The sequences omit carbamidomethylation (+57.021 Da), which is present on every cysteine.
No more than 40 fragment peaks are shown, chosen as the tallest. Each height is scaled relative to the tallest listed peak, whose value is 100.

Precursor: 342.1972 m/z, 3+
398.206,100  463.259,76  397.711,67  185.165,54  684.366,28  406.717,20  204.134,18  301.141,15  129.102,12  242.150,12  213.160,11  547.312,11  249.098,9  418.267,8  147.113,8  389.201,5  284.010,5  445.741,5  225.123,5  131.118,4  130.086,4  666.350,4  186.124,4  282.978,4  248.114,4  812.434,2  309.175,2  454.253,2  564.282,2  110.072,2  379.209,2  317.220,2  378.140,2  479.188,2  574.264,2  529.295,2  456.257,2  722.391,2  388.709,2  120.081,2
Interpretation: VIQHETIGK, 0.99
Mods: none
Elemental formula: C45H77N13O14
Monoisotopic mass: 1023.5713 Da
Intensity explained: 86%
Source protein: X-ray repair cross-complementing protein 5 (XRCC5, P13010)
Position in protein: 117-125
Assignments:
110.07,immonium H
129.10,y1-H2O
130.09,y1-NH3
147.11,y1
185.17,a2
186.12,y2-H2O
204.13,y2
213.16,b2
242.15,int IQ
309.18,y8³⁺
317.22,y3
379.21,int IQH
397.71,y7-H2O²⁺
398.21,y7-NH3²⁺
406.72,y7²⁺
418.27,y4
454.25,y8-H2O²⁺
463.26,y8²⁺
529.30,y5-H2O
547.31,y5
684.37,y6
812.43,y7

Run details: Biological source: Homo sapiens. Fragment ions were generated by HCD.